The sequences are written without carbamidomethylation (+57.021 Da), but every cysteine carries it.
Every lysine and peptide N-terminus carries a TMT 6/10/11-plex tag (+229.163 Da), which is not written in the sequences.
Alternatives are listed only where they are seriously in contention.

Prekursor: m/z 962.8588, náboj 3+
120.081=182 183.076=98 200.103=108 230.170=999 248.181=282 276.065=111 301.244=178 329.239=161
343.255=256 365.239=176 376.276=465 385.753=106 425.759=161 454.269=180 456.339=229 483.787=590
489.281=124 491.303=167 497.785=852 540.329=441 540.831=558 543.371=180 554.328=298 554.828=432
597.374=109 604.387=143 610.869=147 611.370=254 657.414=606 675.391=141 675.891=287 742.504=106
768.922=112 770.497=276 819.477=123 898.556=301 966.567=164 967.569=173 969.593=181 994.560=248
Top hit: LISNLQAQLDQAQSEQASQLDK (very strong)
Modifications: only the fixed ones; Monoisotopic mass: 2885.5500 Da; Precursor error: +1.6 ppm; Share of listed intensity explained: 38%; Protein match: Golgin B1 (Golgb1, G3V6A8); Location: 157-178; Organism: Rattus norvegicus; Neutral mass: 2885.555 Da
Marked peaks: whole tag 230.170, b1 343.255, y1 376.276, b2 456.339, y2 491.303, b3 543.371, y3 604.387, b4 657.414, a5 742.504, b5 770.497, y5 819.477, b6 898.556, b7 969.593

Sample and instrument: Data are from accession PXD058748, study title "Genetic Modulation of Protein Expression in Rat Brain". Sampled organism(s): Rattus norvegicus. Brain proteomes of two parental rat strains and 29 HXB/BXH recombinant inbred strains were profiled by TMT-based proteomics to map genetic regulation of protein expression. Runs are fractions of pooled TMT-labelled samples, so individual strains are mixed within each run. Sample details: material: whole brain. Peptides were produced with trypsin as the protease. The measurements used Orbitrap Fusion as the mass spectrometer and HCD for fragmentation.